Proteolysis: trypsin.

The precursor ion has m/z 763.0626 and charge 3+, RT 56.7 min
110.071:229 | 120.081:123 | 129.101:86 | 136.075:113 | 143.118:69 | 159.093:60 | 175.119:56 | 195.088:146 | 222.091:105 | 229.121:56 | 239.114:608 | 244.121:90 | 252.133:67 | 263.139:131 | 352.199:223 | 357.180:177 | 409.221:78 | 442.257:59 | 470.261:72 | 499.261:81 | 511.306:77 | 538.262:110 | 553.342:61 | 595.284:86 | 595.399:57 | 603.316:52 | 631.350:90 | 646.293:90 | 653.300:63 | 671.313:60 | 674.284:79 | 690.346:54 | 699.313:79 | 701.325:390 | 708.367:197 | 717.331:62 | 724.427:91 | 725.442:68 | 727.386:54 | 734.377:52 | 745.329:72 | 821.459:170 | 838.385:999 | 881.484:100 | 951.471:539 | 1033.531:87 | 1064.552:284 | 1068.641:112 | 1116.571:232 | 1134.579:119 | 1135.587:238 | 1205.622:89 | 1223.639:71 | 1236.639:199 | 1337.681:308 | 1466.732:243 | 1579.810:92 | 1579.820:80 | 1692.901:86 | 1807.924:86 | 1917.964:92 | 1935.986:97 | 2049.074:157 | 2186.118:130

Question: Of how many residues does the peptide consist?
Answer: 19 amino acid residues.

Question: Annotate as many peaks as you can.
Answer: 175.12: y1, 409.22: y3, 538.26: y4, 701.33: y5, 838.39: y6, 951.47: y7, 1064.55: y8, 1135.59: y9, 1236.64: y10, 1337.68: y11, 1466.73: y12, 1579.81: y13, 1692.90: y14, 1807.92: y15, 1935.99: y16, 2049.07: y17, 2186.12: y18, 239.11: b2, 352.20: b3, 595.28: b5, 708.37: b6, 821.46: b7, 1223.64: b11, 1917.96: y16-H2O, 1033.53: b9-H2O, 1134.58: b10-H2O, 1205.62: b11-H2O, 603.32: b11-H2O²⁺, 357.18: int(LQD), 470.26: int(LQDL), 110.07: Imm-H, 120.08: Imm-F, 136.08: Imm-Y

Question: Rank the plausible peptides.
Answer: THLQDLIETTALIHYESFR - 99%

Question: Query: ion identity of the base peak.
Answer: The identity of the m/z 838.385 peak is y6: the last 6 residues (HYESFR), charge 1+.

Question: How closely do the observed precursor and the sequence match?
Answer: Calculation gives m/z 763.0621, hence an error of +0.7 ppm.